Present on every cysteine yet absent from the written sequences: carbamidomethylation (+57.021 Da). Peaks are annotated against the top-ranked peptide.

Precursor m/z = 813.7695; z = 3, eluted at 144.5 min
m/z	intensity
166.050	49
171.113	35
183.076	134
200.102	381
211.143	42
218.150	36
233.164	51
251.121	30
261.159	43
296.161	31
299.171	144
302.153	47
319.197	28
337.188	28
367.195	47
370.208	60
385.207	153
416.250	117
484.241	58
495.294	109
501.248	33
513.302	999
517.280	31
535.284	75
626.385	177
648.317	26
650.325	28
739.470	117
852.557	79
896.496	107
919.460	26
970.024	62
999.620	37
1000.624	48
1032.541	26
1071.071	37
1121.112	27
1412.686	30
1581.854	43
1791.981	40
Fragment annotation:
218.150,y2 +AK
319.197,y3 +T
416.250,y4 +P
513.302,y5 +P
626.385,y6 +L
739.470,y7 +L
852.557,y8 +I
999.620,y9 +F
1581.854,y15
1791.981,y17 +PL
896.496,y17++
970.024,y18++ +F
1071.071,y20++ +AM
200.102,b2 +AQ
299.171,b3 +V
370.208,b4 +A
501.248,b5 +M
648.317,b6 +F
495.294,y5-H2O
183.076,b2-NH3
171.113,internal-VA
211.143,internal-PL
233.164,internal-LF-CO
261.159,internal-LF
296.161,internal-PPT
302.153,internal-VAM
367.195,internal-PPTA
Top hit: AQVAMFPLSGESSLFILLPPTAK and a sodium ion in place of a proton (+21.982 Da), position not fixed by the fragments
Confidence: 0.90
Organism: Salmo salar

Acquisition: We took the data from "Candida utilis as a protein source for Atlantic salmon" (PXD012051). Source species: Salmo salar. Sample details: material: blood plasma. Digestion enzyme: trypsin. Recorded on Q Exactive.